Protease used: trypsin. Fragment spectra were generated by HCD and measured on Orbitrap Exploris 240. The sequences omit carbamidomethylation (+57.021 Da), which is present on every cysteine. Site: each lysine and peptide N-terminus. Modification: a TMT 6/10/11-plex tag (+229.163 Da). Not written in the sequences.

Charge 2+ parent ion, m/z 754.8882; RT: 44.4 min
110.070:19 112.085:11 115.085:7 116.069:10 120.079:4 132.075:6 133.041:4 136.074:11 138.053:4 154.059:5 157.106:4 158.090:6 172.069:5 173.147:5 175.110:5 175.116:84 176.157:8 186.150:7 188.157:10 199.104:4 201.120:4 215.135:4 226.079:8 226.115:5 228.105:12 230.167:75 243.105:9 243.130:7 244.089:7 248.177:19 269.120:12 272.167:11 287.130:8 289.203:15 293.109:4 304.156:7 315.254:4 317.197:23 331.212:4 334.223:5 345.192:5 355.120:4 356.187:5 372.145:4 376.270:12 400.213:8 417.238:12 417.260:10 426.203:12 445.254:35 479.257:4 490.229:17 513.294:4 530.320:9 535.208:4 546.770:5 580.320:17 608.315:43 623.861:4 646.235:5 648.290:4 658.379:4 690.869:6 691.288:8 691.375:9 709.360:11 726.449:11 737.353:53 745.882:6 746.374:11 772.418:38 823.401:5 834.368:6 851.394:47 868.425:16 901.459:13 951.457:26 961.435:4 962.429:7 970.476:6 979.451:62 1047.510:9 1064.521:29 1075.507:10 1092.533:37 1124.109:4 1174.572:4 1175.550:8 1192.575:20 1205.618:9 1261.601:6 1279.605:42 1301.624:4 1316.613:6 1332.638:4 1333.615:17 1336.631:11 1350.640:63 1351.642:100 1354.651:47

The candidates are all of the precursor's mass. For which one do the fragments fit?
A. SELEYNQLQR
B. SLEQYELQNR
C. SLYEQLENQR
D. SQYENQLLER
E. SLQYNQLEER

Answer: D
Matched b and y ions by option: 3 for A, 3 for B, 3 for C, 17 for D and 6 for E.

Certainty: 0.99
Peak labels: 175.116 y1; 304.156 y2; 417.238 y3; 530.320 y4; 658.379 y5; 772.418 y6; 901.459 y7; 1064.521 y8; 1192.575 y9; 317.197 b1; 445.254 b2; 608.315 b3; 737.353 b4; 851.394 b5; 979.451 b6; 1092.533 b7; 1205.618 b8; 157.106 y1-H2O; 158.090 y1-NH3; 287.130 y2-NH3; 400.213 y3-NH3; 513.294 y4-NH3; 1174.572 y9-H2O; 1175.550 y9-NH3; 834.368 b5-NH3; 961.435 b6-H2O; 962.429 b6-NH3; 1075.507 b7-NH3; 289.203 a1; 417.260 a2; 580.320 a3; 709.360 a4; 823.401 a5; 951.457 a6; 745.882 precursor-H2O++; 746.374 precursor-NH3++; 215.135 int(LE-CO); 226.079 int(EN-H2O); 243.105 int(NQ); 243.130 int(LE); 244.089 int(EN); 293.109 int(YE); 356.187 int(NQL); 372.145 int(ENQ); 535.208 int(QYEN); 112.085 imm R-NH3; 136.074 imm Y; 230.167 tag ion